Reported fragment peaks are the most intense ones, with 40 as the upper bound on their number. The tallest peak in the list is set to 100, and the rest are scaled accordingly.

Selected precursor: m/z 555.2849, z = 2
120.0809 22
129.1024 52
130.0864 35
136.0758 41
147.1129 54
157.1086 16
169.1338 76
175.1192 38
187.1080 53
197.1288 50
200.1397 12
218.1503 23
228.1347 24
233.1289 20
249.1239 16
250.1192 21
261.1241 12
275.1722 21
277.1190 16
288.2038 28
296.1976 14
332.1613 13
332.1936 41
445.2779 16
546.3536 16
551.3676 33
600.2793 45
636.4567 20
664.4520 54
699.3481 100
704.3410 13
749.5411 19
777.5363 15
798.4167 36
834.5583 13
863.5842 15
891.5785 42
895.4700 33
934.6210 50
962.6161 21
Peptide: FEVAYPDLR
Confidence in the match: 0.90
Close rivals: none
PTMs: none | Formula: C52H76N12O15 | Monoisotopic mass: 1108.5553 Da | Order taken from the database: F1-E2, V3-D7
Marked peaks: imm F 120.0809, imm Y 136.0758, y1-18 157.1086, y1 175.1192, a2 249.1239, b2 277.1190, y2 288.2038
Probably co-isolated: RPLIAILGGAK [z=2] - y1 147.1129, y2 218.1503, y3 275.1722, y4 332.1936, y5 445.2779, b5 551.3676, b6 664.4520, b7 777.5363, b8 834.5583, b9 891.5785, b10 962.6161

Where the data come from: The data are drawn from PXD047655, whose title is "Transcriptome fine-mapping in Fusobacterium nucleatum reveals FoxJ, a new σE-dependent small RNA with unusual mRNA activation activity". The sample was taken from Fusobacterium nucleatum subsp. nucleatum ATCC 23726. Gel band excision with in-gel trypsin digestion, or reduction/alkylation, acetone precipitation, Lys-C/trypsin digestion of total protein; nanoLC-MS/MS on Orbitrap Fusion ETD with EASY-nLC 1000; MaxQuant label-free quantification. Conditions of this sample: strain: ATCC 23726; material: cells; genome: NZ_CP028109.1. Protease for the digest: trypsin. The spectra come from Orbitrap Fusion, and fragmentation was by HCD.